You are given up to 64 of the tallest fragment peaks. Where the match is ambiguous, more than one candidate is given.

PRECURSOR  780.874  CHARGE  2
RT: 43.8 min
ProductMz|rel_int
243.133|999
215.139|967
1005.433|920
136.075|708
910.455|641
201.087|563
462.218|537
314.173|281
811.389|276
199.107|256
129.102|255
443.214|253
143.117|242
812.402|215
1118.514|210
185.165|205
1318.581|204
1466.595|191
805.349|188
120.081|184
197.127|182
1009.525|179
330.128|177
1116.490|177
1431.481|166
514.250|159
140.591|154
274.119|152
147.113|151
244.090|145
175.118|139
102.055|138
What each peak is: 147.11 is y1 +K, 462.22 is y4 +GEE, 805.35 is y7 +LDD, 1005.43 is y9 +AE, 1118.51 is y10 +I, 1318.58 is y12 +AE, 243.13 is b2 +IE, 314.17 is b3 +A, 443.21 is b4 +E, 129.10 is y1-H2O, 215.14 is a2, 201.09 is EA internal, 330.13 is EAE internal, 102.06 is immonium E
Candidate peptides:
1. IEAEIAELDDGEEK (90%)
Modifications: none
Calculated monoisotopic mass: 1559.7203 Da
Share of listed intensity explained: 57%
Bonds covered: 7 of 13
Observed mass: 1559.733 Da

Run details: The proteins had been digested by trypsin. Fragmentation by HCD; spectra measured on Q Exactive.